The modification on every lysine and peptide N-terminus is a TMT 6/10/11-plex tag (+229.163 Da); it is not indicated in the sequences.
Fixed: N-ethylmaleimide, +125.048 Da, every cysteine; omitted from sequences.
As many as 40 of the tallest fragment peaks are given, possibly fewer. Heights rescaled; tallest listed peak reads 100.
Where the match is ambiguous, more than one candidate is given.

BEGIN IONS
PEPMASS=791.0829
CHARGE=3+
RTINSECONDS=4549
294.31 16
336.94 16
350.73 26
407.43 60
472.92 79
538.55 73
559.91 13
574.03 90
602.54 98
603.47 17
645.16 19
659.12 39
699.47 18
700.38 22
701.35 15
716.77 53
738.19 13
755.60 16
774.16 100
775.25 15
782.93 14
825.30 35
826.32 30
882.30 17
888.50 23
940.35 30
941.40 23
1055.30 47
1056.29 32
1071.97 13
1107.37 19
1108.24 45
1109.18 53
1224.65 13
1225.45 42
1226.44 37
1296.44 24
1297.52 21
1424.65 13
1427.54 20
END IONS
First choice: KLLMMAGIDDCYTSAR (99%)
Mods: only the fixed ones
Formula: C97[13C]8H173N23[15N]2O30S3
Calculated monoisotopic mass: 2370.2151 Da
Backbone bonds with an ion: 10 of 15
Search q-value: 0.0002
Residues whose order the peaks leave open: C11-R16
Annotation: b10²⁺ (774.16) | b7²⁺ (602.54) | b6²⁺ (574.03) | b4²⁺ (472.92) | b5²⁺ (538.55) | b3²⁺ (407.43) | b9²⁺ (716.77) | y8 (1055.30) | y10 (1225.45) | b8²⁺ (659.12) | y10+i (1226.44) | y6 (825.30) | y8+i (1056.29) | y7 (940.35) | b2²⁺ (350.73) | y11 (1296.44) | b2 (700.38) | y11+i (1297.52) | y12 (1427.54) | b1²⁺ (294.31)

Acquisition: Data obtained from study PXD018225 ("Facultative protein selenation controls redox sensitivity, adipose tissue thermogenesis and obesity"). Sampled organism(s): Mus musculus. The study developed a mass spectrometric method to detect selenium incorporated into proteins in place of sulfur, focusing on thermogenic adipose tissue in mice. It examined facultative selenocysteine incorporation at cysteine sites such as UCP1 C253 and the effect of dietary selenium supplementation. The sample was digested using trypsin. The peptide ions were fragmented by CID; the mass spectrometer was LTQ Orbitrap Velos. Fragment tolerance: 0.5 m/z.